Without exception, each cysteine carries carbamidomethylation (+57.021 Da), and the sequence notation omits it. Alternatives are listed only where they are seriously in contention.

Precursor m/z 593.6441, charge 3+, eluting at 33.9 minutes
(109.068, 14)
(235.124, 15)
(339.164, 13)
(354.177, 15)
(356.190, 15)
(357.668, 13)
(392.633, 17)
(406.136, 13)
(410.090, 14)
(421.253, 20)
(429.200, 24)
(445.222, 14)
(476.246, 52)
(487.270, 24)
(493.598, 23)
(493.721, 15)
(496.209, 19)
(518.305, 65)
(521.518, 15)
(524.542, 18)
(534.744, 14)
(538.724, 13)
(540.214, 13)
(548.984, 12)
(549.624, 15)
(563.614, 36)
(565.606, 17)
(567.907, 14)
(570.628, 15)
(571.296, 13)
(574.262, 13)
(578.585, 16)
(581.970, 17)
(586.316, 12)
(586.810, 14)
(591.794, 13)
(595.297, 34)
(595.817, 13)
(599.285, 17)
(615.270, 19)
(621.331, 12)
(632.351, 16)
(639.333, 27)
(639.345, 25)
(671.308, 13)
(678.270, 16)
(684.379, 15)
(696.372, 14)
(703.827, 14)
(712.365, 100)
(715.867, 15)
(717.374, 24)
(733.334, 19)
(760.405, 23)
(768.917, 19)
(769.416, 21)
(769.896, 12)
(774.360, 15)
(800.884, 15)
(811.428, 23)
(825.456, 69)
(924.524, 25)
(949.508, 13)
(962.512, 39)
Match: NQIFSNLHIVHPTMK
Confidence: 40%
Neutral mass: 1777.910 Da
Peaks accounted for:
| m/z | ion |
|---|---|
| 476.246 | y4 |
| 825.456 | y7 |
| 962.512 | y8 |
| 712.365 | y12++ |
| 768.917 | y13++ |
| 356.190 | b3 |
| 595.297 | y5-H2O |
| 586.316 | y10-H2O++ |
| 586.810 | y10-NH3++ |
| 760.405 | y13-NH3++ |
| 339.164 | b3-NH3 |
| 487.270 | int HIVH |
| 769.416 | y13++ isotope |

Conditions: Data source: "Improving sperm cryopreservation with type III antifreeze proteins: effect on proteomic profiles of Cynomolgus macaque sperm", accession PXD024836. Recorded for this sample: organism: Macaca fascicularis; material: sperm. enzyme=trypsin. The measurements were made on timsTOF Pro.